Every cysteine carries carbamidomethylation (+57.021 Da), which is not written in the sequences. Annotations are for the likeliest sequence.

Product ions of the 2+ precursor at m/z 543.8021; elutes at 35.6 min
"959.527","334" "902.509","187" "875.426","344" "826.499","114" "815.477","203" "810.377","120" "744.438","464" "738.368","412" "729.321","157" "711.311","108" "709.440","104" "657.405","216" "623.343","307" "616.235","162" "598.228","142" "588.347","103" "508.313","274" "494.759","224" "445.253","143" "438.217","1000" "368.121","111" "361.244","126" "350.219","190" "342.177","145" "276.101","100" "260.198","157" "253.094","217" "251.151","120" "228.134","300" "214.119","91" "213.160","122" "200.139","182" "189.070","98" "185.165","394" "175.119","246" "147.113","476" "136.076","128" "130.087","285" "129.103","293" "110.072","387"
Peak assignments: 110.072 is imm. H, 129.103 is y(1)-H2O, 130.087 is y(1)-NH3, 147.113 is y(1), 185.165 is a(2), 213.160 is b(2), 260.198 is y(2), 350.219 is b(3), 361.244 is y(3), 508.313 is y(4), 810.377 is b(7)-NH3
Possible peptides:
1. VLHDNFTIK - 0.99
Modified residues: none
Elemental formula: C50H79N13O14
Precursor mass error: +2.5 ppm
Explained intensity: 30%
Cleavages seen: 6 of 8
Measured neutral mass: 1085.590 Da
Order not fixed by the main ion series: V1-L2, D4-N5

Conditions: Taxonomy: Moorella thermoacetica ATCC 39073. Proteomics of the Moorella thermoacetica-CdS photosynthetic biohybrid system, aiming to clarify electron transport, CO2 fixation and energy production. The sample: strain: ATCC 39073. Protease: trypsin. Run on Orbitrap Fusion Lumos, fragmented with HCD.